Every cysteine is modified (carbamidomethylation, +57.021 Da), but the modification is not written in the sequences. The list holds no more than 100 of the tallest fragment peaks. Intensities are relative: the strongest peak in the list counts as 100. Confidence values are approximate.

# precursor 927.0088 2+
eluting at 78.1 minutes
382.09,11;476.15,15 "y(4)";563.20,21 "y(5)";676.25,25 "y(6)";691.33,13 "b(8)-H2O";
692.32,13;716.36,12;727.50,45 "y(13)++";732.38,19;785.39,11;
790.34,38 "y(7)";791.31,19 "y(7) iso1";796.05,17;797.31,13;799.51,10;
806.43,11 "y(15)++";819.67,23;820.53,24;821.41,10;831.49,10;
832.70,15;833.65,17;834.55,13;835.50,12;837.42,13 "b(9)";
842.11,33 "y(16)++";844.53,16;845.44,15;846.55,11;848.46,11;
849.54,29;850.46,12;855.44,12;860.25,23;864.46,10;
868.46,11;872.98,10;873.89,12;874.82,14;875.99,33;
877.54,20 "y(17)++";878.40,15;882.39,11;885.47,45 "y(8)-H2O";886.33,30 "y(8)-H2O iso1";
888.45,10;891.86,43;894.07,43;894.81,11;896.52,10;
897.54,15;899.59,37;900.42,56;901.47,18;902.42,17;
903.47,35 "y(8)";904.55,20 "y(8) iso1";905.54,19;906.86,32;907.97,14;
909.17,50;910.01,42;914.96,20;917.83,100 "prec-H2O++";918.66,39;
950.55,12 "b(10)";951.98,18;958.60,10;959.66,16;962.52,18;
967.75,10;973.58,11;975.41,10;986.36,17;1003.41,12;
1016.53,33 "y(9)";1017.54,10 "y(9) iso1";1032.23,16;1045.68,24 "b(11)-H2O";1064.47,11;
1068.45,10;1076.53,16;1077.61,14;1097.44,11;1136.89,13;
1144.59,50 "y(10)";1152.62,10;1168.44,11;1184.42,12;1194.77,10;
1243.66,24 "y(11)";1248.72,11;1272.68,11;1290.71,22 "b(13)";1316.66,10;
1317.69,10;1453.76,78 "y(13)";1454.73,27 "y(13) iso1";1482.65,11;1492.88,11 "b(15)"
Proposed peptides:
1. VAAGTPLVQLLNLSDGER (firm, 99%)
Modifications: none; Formula: C80H137N23O27; Calculated mass: 1852.0054 Da; Precursor error: -1.3 ppm; Explained intensity: 38%

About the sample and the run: Digestion of the proteins employed trypsin. MS2 fragmentation method: CID. Expect fragment mass errors of up to 0.5 m/z.